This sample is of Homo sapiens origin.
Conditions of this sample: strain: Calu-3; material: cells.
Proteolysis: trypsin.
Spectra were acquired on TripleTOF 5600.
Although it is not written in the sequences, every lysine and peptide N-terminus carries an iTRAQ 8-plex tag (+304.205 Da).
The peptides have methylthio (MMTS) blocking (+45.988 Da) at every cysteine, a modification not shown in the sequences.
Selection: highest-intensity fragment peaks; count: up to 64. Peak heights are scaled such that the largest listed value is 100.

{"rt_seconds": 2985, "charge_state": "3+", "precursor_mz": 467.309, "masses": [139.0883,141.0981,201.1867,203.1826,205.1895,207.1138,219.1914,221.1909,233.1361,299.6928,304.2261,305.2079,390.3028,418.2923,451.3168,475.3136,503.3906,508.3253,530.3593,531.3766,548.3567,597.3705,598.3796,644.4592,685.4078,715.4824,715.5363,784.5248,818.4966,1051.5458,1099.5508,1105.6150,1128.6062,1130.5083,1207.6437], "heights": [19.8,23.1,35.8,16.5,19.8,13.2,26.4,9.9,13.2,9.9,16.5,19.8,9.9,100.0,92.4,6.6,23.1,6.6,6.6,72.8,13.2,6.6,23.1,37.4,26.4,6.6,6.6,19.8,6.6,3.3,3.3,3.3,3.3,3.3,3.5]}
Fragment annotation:
451.3168: y1 +K
598.3796: y2 +F
299.6928: y2++
685.4078: y3 +S
418.2923: b1 +L
531.3766: b2 +L
644.4592: b3 +L
715.4824: b4 +A
784.5248: b5-H2O
390.3028: a1
305.2079: cleaved tag
Possible peptides:
* LLLASFK	0.99
Explained intensity: 59%; Backbone bonds with an ion: 6 of 6; Order not shown by the fragments: none